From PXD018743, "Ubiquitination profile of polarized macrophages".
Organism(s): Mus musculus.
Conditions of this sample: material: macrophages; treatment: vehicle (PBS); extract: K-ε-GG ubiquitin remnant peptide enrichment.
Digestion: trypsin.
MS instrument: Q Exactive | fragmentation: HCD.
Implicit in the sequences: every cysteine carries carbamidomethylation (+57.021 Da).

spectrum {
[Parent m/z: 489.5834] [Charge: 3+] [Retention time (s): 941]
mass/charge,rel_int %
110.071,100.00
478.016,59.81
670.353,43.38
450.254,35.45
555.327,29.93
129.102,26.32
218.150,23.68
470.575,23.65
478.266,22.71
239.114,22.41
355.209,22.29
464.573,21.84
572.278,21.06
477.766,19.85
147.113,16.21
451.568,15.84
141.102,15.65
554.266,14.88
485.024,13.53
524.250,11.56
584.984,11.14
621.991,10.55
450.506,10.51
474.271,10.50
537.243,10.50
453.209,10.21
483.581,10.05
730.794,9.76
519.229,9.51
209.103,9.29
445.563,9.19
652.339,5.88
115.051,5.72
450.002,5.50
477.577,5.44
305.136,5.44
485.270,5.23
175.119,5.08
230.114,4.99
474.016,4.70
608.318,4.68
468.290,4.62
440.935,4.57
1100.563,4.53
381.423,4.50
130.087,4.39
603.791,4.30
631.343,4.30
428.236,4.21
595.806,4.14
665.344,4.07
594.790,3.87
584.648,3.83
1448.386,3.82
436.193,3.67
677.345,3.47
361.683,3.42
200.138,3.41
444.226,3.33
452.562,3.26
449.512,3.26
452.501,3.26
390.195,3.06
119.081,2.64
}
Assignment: HTQSTK[+114.0429]DSLHAK [almost certain, 99%]
Calculated mass: 1465.7274 Da
Error: +0.7 ppm
Share of listed intensity explained: 43%
Bond coverage: 9 of 11
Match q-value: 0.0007
Protein's organism: Mus musculus
Observed mass: 1465.728 Da
Residues the ladder does not order: S4-K6
Labelled peaks:
- 147.113: y1
- 218.150: y2
- 355.209: y3
- 468.290: y4
- 555.327: y5
- 670.353: y6
- 1100.563: y9
- 665.344: y11(2+)
- 239.114: b2
- 129.102: y1-H2O
- 130.087: y1-NH3
- 200.138: y2-H2O
- 652.339: y6-H2O
- 436.193: b4-H2O
- 537.243: b5-H2O
- 390.195: b6-H2O(2+)
- 483.581: prec-H2O(3+)
- 453.209: internal-DSLH
- 110.071: Imm-H